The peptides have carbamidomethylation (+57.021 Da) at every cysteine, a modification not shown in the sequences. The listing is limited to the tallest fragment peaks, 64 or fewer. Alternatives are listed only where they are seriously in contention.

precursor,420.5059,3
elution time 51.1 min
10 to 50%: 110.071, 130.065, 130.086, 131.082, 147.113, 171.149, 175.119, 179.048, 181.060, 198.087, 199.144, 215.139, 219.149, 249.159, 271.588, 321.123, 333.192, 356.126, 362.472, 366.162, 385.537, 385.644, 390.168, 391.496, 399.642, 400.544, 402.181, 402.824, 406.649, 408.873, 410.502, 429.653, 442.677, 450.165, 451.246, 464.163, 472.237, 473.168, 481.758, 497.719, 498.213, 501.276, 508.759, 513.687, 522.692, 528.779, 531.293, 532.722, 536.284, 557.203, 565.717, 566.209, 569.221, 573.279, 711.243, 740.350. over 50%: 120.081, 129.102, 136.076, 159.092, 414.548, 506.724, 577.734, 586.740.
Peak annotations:
- 147.113: y1
- 333.192: y2
- 506.724: y8²⁺
- 586.740: y9²⁺
- 391.496: y9³⁺
- 129.102: y1-H2O
- 130.086: y1-NH3
- 497.719: y8-H2O²⁺
- 498.213: y8-NH3²⁺
- 577.734: y9-H2O²⁺
- 159.092: immonium W
Possible sequences:
1. SCGQVVEEWK with a calcium ion in place of two protons (+37.947 Da) (unlocalised) | 0.40

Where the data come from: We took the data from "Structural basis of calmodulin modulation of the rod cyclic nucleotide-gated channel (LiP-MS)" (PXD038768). The specimen is from Bos taurus. The sample: material: rod outer segment membranes. Digest: trypsin. Fragment spectra were generated by HCD and measured on Orbitrap Exploris 480.